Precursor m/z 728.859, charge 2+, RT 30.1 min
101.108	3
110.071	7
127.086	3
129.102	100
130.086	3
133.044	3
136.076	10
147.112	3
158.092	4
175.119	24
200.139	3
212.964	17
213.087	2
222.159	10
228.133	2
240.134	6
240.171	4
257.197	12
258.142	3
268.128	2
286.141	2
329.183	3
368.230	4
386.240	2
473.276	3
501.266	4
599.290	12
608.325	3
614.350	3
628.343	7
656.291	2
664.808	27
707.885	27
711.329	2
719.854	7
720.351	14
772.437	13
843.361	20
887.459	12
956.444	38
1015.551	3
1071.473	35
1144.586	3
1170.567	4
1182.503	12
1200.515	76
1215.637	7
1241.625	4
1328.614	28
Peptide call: KKEDLDENFYR [secure, 99%]
PTMs: none
Molecular formula: C64H97N17O22
Theoretical neutral mass: 1455.6994 Da
Explained intensity: 56%
Bond coverage: 7 of 10
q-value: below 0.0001
Taxon: Dreissena polymorpha
Precursor neutral mass: 1455.703 Da
Peaks accounted for: 101.108 a1; 136.076 immonium Y; 158.092 y1-NH3; 175.119 y1; 240.134 internal KE-H2O; 240.171 b2-NH3; 257.197 b2; 258.142 internal KE; 368.230 b3-H2O; 386.240 b3; 501.266 b4; 599.290 y4; 614.350 b5; 656.291 y10-NH3^2; 664.808 y10^2; 719.854 prec-H2O^2; 843.361 y6; 956.444 y7; 1071.473 y8; 1182.503 y9-H2O; 1200.515 y9; 1328.614 y10

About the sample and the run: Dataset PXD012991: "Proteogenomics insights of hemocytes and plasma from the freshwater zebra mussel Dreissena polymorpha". Sample from Dreissena polymorpha. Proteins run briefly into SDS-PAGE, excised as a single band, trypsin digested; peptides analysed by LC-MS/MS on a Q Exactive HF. The peptides come from proteins digested with trypsin.